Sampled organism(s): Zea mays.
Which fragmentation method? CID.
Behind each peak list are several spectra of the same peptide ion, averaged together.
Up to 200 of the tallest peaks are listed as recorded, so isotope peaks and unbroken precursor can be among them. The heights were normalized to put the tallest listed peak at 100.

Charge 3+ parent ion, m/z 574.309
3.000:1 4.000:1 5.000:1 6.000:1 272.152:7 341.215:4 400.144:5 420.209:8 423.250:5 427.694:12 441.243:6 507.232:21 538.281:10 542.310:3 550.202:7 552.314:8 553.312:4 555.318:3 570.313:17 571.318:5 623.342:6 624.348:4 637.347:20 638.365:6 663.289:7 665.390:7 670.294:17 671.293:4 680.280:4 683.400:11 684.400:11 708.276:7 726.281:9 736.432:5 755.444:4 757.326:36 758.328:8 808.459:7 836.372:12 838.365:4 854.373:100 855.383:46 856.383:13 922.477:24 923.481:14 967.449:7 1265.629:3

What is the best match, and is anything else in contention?
1. LSLAAGGLALPSYSDSAK, 99%

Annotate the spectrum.
SLA internal (272.152) | y4+ (420.209) | y8++ (427.694) | y5+ (507.232) | PSYSD internal (550.202) | b7-H2O+ (552.314) | b7-H2O+ iso1 (553.312) | b7+ (570.313) | b7+ iso1 (571.318) | b8-H2O+ (665.390) | y6+ (670.294) | y6+ iso1 (671.293) | b8+ (683.400) | b9-H2O+ (736.432) | y7+ (757.326) | y7+ iso1 (758.328) | y8-H2O+ (836.372) | y8+ (854.373) | y8+ iso1 (855.383) | y8+ iso2 (856.383) | y9+ (967.449) | y13+ (1265.629)